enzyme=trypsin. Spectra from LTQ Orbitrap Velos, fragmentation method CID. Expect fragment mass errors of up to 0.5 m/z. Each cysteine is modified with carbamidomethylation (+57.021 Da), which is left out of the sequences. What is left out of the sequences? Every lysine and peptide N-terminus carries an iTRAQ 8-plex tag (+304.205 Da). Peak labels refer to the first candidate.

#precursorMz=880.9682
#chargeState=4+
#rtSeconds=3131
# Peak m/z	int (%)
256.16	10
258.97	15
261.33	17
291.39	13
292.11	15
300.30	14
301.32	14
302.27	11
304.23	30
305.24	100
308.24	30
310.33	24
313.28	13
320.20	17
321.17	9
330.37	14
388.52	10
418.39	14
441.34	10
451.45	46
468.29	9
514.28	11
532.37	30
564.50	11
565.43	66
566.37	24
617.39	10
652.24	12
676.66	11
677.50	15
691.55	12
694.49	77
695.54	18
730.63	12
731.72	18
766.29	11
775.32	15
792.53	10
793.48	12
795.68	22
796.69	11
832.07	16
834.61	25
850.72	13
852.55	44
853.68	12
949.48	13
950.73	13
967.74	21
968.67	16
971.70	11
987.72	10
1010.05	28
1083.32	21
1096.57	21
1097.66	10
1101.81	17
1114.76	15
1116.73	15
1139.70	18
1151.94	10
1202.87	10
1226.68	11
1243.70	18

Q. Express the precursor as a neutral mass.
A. Using (m/z − 1.00728) × 4, the mass is 3519.844 Da.

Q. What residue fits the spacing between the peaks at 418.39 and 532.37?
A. Measured gap 113.98 versus residue mass 114.04: a match to asparagine (N).

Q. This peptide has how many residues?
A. Length: 22 residues.

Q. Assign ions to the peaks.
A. y1+ +K at 451.45, y2+ +N at 565.43, y3+ +E at 694.49, y4+ +T at 795.68, y5+ +G at 852.55, y7+ +M(+15.99)D at 1114.76, y8+ +E at 1243.70, b1+ +L at 418.39, b2+ +N at 532.37, b4+ +VV at 730.63, b6+ +EQ at 987.72, b7+ +E at 1116.73, b8++ +K at 775.32, b13++ at 1083.32, b14++ +I at 1139.70, y3-NH3+ at 677.50, y8-NH3+ at 1226.68, y2+ 13C at 566.37, y3+ 13C at 695.54, y4+ 13C at 796.69, y5+ 13C at 853.68

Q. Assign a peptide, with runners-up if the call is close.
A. LNVVEQEKIDQLM(+15.99)IEM(+15.99)DGTENK
Assignment confidence: secure, 99%

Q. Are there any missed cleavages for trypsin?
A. 1 altogether: after K8.

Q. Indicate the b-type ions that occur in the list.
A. b1, b2, b4, b6, b7, b8, b13 and b14.